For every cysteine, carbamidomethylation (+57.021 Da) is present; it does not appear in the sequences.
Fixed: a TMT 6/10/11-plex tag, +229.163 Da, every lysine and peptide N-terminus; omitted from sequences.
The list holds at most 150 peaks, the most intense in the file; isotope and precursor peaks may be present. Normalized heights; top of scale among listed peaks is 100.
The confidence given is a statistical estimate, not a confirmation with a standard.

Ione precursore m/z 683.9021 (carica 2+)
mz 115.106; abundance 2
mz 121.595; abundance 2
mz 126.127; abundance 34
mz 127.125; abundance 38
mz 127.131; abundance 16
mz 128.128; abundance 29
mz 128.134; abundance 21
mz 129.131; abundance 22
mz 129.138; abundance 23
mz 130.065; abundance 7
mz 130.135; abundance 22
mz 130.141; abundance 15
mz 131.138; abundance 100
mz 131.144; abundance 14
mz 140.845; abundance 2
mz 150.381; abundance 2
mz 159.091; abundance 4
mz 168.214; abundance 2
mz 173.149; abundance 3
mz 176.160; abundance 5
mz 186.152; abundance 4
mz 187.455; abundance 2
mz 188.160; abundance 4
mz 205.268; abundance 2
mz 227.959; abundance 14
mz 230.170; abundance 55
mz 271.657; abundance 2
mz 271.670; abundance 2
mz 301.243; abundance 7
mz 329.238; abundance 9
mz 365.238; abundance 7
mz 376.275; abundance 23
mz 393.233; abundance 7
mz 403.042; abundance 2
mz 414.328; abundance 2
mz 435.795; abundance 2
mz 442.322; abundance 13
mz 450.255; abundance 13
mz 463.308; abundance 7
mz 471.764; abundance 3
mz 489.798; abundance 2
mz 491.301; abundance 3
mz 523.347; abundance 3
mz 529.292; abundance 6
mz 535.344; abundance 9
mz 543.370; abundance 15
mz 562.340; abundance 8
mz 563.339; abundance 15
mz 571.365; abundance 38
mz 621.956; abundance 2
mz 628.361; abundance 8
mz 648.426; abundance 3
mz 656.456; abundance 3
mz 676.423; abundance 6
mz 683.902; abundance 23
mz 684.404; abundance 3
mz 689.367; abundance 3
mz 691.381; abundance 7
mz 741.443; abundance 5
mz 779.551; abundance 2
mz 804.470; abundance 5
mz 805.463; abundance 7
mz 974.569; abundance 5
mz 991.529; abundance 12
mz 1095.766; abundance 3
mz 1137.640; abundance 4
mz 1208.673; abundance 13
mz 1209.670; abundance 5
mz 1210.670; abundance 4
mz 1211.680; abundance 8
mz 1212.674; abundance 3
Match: YGLLEADK
Certainty: 0.99
Elemental formula: C57[13C]8H105N11[15N]2O18
Theoretical neutral mass: 1365.7910 Da
Mass error: -1.0 ppm
Intensity explained: 70%
Bonds covered: 7 of 7
Stretches of unproven order: none
Interpreted peaks: 126.13 (tag reporter), 127.13 (tag reporter), 127.13 (tag reporter), 128.13 (tag reporter), 128.13 (tag reporter), 129.13 (tag reporter), 129.14 (tag reporter), 130.14 (tag reporter), 130.14 (tag reporter), 131.14 (tag reporter), 131.14 (tag reporter), 230.17 (tag ion), 365.24 (a1), 376.28 (y1), 393.23 (b1), 450.26 (b2), 491.30 (y2), 535.34 (a3), 562.34 (y3), 563.34 (b3), 648.43 (a4), 676.42 (b4), 683.90 (prec++), 684.40 (prec++ isotope), 691.38 (y4), 804.47 (y5), 805.46 (b5), 974.57 (y7), 991.53 (b7)

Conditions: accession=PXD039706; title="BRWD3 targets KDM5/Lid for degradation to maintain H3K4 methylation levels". Organism(s): Drosophila melanogaster. Conditions of this sample: material: embryos; time: 18-24 h after egg laying; extract: anti-HA immunoprecipitation; mixed conditions: BRWD3-HA IP and Oregon-R control IP, 3 replicates each. Cleaved with trypsin. Instrument: Orbitrap Fusion, HCD.